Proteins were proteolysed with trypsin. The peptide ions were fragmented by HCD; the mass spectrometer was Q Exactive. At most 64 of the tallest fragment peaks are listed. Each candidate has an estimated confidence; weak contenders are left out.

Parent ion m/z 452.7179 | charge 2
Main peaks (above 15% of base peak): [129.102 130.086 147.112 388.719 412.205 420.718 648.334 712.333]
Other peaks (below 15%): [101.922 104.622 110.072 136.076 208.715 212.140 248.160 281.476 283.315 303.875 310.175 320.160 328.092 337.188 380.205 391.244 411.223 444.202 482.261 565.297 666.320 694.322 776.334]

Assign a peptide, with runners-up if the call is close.
KM[Oxidation]M[Oxidation]ATYK (firm, 99%)

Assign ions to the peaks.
{"y1-H2O": 129.10, "y1-NH3": 130.09, "imm Y": 136.08, "y1": 147.11, "b2-CH4SO": 212.14, "y2": 310.18, "y3": 411.22, "parent-CH4SO²⁺": 420.72, "parent-NH3²⁺": 444.20, "y4": 482.26, "y5-CH4SO": 565.30, "b6-CH4SO": 694.32, "y6-CH4SO": 712.33, "y6": 776.33}